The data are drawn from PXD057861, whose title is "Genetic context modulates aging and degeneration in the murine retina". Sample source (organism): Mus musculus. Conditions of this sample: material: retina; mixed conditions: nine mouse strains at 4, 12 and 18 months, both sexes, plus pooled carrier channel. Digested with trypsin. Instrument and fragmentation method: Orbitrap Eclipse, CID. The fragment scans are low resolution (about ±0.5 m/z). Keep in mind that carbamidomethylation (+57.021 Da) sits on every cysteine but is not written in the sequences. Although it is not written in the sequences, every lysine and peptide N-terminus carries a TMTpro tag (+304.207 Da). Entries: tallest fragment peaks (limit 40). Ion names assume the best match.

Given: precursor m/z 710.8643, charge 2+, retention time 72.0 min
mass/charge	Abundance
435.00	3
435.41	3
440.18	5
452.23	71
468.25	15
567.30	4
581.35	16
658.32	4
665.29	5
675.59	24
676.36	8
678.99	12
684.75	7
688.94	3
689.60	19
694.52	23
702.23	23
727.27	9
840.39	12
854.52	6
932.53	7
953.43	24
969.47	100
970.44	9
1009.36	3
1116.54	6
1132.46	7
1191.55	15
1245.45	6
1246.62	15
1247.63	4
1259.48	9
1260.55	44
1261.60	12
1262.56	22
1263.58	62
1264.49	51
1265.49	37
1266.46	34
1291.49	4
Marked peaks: 452.23 y(3) | 567.30 y(4) | 727.27 y(5) | 840.39 y(6) | 953.43 y(7) | 468.25 b(1) | 581.35 b(2) | 694.52 b(3) | 854.52 b(4) | 969.47 b(5) | 1132.46 b(6) | 1246.62 b(7) | 440.18 a(1) | 970.44 b(5) 13C | 1247.63 b(7) 13C
First choice: YLLCDYNR
Confidence: 0.99
Other possibilities: -
PTMs: only the fixed ones; Elemental formula: C57[13C]7H98N14[15N]2O18S; Calculated monoisotopic mass: 1419.7141 Da; Neutral mass: 1419.714 Da